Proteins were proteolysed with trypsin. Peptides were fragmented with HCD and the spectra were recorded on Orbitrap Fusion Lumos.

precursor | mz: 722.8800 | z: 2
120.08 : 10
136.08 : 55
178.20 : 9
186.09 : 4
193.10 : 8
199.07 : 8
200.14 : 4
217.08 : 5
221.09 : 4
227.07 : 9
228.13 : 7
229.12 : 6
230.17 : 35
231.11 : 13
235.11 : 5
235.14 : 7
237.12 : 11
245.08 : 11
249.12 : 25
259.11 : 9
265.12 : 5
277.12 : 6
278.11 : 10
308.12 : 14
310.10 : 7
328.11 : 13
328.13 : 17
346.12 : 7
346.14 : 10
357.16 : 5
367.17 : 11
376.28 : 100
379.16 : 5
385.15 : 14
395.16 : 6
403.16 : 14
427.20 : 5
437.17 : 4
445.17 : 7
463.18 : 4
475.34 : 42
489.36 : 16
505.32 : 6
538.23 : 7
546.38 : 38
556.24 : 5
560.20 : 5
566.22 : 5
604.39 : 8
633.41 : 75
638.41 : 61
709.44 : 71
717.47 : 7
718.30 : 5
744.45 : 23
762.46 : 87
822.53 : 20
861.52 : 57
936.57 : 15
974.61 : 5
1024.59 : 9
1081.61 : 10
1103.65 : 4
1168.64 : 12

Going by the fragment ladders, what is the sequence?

With m/z 722.8800 and charge 2+, the precursor has a neutral mass of 1443.745 Da.

y series, reading in from the C-terminus, initial value water plus a proton (19.018):
y1 376.28: +357.26 = K(+229.16)
y2 475.34: +99.06 = V
y3 638.41: +163.07 = Y
y4 709.44: +71.03 = A
y5 822.53: +113.09 = L/I
y6 936.57: +114.04 = N
Whole peptide (MH+) minus the last y ion: 508.18 = a stretch of undetermined residues

b ions: N-terminus first, starting mass one proton (1.007):
b2 245.08: +244.07 = a gap that may be D + E, or M(+15.99) + P (this step gives no order)
b3 346.12: +101.04 = T

From b 346.12, y 936.57 and the neutral mass: 163.07 = Y

That gives <gap 244.07>TYNLAYVK[+229.1629]; these steps do not settle the rest. Read L as L or I.

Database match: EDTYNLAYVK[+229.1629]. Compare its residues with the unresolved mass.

244.07 Da is ED, whose residues add up to 244.070.
Its calculated mass is 1443.745 Da, and the precursor gives 1443.745.

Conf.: very high
Peak labels: 136.08 (Y immonium) | 217.08 (a2) | 227.07 (b2-H2O) | 230.17 (whole tag) | 245.08 (b2) | 328.11 (b3-H2O) | 346.12 (b3) | 376.28 (y1) | 379.16 (internal TYN) | 475.34 (y2) | 638.41 (y3) | 709.44 (y4) | 718.30 (b6-H2O) | 822.53 (y5) | 936.57 (y6)